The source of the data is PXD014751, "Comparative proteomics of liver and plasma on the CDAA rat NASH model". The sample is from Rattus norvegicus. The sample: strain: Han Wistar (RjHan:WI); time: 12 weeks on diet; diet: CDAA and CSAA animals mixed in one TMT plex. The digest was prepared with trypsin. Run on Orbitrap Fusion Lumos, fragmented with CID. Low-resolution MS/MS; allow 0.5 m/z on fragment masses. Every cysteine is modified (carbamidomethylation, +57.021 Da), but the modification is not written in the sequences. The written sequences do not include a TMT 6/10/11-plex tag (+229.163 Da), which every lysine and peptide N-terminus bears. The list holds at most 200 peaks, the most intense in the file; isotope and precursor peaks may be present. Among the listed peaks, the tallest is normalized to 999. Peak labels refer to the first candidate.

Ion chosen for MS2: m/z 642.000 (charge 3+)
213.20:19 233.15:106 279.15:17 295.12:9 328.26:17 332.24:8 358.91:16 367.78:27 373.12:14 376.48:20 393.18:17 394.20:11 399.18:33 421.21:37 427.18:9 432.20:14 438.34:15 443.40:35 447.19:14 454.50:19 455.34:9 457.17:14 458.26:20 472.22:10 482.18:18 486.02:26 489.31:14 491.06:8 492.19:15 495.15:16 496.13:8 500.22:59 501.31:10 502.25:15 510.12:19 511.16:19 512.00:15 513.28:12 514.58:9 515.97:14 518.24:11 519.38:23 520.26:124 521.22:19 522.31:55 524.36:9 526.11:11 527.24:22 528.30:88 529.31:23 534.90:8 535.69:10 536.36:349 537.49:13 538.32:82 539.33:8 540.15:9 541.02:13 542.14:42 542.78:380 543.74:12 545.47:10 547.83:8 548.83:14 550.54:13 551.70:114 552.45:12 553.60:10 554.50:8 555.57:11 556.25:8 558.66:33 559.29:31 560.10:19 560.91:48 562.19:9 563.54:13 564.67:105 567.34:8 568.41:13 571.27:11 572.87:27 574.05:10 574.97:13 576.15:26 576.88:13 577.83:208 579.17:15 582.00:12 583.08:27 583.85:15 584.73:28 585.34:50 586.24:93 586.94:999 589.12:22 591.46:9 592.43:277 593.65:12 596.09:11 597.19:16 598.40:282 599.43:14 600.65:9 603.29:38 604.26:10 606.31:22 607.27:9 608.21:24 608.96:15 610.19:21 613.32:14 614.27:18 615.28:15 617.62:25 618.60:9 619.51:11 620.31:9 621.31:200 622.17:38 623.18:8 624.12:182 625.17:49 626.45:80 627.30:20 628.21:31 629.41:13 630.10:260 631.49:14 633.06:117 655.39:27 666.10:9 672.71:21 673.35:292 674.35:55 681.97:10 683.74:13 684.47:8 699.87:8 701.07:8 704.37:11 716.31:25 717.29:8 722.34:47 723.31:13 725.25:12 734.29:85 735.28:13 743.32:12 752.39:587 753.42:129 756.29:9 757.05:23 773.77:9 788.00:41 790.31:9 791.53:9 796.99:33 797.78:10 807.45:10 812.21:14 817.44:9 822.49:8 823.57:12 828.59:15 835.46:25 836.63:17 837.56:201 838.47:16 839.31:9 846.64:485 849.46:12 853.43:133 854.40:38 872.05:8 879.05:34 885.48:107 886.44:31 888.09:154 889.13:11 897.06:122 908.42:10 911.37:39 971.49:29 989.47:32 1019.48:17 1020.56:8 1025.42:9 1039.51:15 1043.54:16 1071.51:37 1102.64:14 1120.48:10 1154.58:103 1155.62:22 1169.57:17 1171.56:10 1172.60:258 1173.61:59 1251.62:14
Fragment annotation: 233.15 y2 +TL, 752.39 y7, 853.43 y8 +T, 1154.58 y10 +DW, 458.26 b2 +EV, 673.35 b4 +SQ, 885.48 b6 +PD, 1071.51 b7 +W, 536.36 b7²⁺, 1172.60 b8 +T, 586.94 b8²⁺, 796.99 b12²⁺, 846.64 b13²⁺ +V, 897.06 b14²⁺ +T, 835.46 y8-H2O, 577.83 b8-H2O²⁺, 837.56 b13-H2O²⁺, 888.09 b14-H2O²⁺, 674.35 b4 M+1, 836.63 y8-H2O M+1, 854.40 y8 M+1, 886.44 b6 M+1, 1155.62 y10 M+1, 1173.61 b8 M+1
Matches:
  EVSQPDWTPPPEVTL (confidence 99%)
PTMs: only the fixed ones
Chemical formula: C85[13C]4H135N18[15N]O28
Calculated monoisotopic mass: 1922.9828 Da
Cleavages seen: 9 of 14
From protein: Protein disulfide-isomerase A4 (Pdia4, P38659)
Protein positions: 164-178
Protein's organism: Rattus norvegicus
Observed mass: 1922.978 Da